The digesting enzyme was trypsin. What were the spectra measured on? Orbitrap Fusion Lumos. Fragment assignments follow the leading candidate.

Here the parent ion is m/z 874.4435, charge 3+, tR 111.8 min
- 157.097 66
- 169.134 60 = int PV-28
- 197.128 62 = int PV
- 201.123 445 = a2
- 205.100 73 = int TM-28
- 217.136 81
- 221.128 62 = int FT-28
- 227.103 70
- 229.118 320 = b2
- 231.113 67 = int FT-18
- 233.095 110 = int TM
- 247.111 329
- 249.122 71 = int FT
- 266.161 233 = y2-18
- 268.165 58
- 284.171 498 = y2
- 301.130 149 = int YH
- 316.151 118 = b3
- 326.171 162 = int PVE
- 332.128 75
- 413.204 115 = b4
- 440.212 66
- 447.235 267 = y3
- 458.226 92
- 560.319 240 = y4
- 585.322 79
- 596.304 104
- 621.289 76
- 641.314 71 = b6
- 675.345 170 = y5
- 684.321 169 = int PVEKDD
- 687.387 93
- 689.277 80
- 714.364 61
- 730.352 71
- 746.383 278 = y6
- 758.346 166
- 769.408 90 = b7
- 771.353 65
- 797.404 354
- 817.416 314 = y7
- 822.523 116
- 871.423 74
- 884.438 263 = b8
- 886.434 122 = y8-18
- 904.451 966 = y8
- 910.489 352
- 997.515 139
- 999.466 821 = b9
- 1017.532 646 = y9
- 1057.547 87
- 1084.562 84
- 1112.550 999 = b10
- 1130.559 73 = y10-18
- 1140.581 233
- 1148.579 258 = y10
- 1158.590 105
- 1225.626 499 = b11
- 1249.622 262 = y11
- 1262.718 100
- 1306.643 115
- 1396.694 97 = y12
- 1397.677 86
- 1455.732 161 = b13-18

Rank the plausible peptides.
DLSPVEKDDILFTMLSAADLYHK
Reliability: almost certain

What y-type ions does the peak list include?
y2, y3, y4, y5, y6, y7, y8, y9, y10, y11 and y12.

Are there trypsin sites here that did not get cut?
Missed sites: 1, after K7.